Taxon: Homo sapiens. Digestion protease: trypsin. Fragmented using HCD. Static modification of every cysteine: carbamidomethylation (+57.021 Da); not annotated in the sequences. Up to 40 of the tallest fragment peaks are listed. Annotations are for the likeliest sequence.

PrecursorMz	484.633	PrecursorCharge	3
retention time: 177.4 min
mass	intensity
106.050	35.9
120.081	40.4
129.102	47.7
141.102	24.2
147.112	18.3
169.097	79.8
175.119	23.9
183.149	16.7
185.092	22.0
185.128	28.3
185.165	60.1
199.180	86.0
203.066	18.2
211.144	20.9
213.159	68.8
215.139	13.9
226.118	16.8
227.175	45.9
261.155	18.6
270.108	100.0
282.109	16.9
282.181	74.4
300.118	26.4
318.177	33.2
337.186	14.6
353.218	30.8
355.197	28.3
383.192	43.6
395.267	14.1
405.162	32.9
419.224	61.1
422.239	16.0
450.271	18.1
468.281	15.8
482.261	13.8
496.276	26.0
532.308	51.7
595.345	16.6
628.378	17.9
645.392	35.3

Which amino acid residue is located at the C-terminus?
That is lysine (K).

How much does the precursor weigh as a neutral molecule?
The value is 1450.877 Da, the product of (m/z − 1.00728) and 3.

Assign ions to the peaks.
y1-H2O: 129.10
y1: 147.11
a2: 185.17
b2: 213.16
y2: 261.16
internal-PGD: 270.11
y3: 318.18
internal-PGDL: 383.19
y4: 419.22
internal-PGDLL: 496.28
y5: 532.31
y6: 645.39

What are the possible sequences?
VLVPGDLLILTGNK
Est. probability: 99%
Next best: none close

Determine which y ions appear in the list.
y1, y2, y3, y4, y5 and y6.

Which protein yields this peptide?
Probable cation-transporting ATPase 13A4 (ATP13A4, Q4VNC1), residues 279 to 292.

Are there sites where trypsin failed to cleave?
No missed sites.